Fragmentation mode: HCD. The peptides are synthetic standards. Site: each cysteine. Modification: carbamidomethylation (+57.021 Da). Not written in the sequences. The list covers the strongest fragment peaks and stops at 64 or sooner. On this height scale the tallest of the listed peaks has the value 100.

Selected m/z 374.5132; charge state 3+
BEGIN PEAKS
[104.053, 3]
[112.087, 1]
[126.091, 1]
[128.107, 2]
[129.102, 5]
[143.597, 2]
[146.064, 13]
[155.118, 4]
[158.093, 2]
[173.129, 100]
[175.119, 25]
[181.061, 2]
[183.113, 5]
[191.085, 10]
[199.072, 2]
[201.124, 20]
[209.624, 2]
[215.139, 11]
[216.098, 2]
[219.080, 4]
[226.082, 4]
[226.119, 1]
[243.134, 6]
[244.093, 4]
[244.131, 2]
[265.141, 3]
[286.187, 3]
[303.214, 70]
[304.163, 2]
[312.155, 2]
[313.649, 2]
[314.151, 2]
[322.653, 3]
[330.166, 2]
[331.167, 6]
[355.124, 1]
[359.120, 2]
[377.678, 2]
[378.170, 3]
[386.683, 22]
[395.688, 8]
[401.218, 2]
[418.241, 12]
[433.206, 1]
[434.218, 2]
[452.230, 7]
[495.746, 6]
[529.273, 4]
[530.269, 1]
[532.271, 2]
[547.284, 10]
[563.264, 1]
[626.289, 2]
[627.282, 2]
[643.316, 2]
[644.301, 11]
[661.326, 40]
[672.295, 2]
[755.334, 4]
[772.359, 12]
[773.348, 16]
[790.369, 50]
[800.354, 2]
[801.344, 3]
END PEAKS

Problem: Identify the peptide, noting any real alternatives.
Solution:
1. MSLENEDKR: near certain, 99%

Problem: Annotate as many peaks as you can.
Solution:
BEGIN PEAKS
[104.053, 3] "M immonium"
[112.087, 1] "R-NH3 immonium"
[126.091, 1] "none"
[128.107, 2] "none"
[129.102, 5] "none"
[143.597, 2] "y2-NH3²⁺"
[146.064, 13] "none"
[155.118, 4] "none"
[158.093, 2] "y1-NH3"
[173.129, 100] "SL-CO internal"
[175.119, 25] "y1"
[181.061, 2] "none"
[183.113, 5] "SL-H2O internal"
[191.085, 10] "a2"
[199.072, 2] "none"
[201.124, 20] "SL internal"
[209.624, 2] "y3²⁺"
[215.139, 11] "LE-CO internal"
[216.098, 2] "EN-CO internal"
[219.080, 4] "b2"
[226.082, 4] "EN-H2O internal"
[226.119, 1] "none"
[243.134, 6] "LE internal"
[244.093, 4] "EN internal"
[244.131, 2] "DK internal"
[265.141, 3] "y4-H2O²⁺"
[286.187, 3] "y2-NH3"
[303.214, 70] "y2"
[304.163, 2] "none"
[312.155, 2] "SLE-H2O internal"
[313.649, 2] "none"
[314.151, 2] "b3-H2O"
[322.653, 3] "y5-NH3²⁺"
[330.166, 2] "SLE internal"
[331.167, 6] "y5²⁺"
[355.124, 1] "none"
[359.120, 2] "NED internal"
[377.678, 2] "none"
[378.170, 3] "none"
[386.683, 22] "y6-H2O²⁺"
[395.688, 8] "y6²⁺"
[401.218, 2] "y3-NH3"
[418.241, 12] "y3"
[433.206, 1] "none"
[434.218, 2] "none"
[452.230, 7] "y7²⁺"
[495.746, 6] "y8²⁺"
[529.273, 4] "y4-H2O"
[530.269, 1] "none"
[532.271, 2] "none"
[547.284, 10] "y4"
[563.264, 1] "none"
[626.289, 2] "none"
[627.282, 2] "none"
[643.316, 2] "y5-H2O"
[644.301, 11] "y5-NH3"
[661.326, 40] "y5"
[672.295, 2] "none"
[755.334, 4] "none"
[772.359, 12] "y6-H2O"
[773.348, 16] "y6-NH3"
[790.369, 50] "y6"
[800.354, 2] "none"
[801.344, 3] "none"
END PEAKS

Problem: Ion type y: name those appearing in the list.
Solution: y1, y2, y3, y4, y5, y6, y7 and y8.

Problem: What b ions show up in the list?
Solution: b2.

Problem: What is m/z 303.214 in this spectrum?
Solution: The ion y2 accounts for m/z 303.214: the last 2 residues (KR), charge 1+.

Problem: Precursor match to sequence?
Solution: Taking 374.5134 as the calculated m/z, the error equals -0.4 ppm.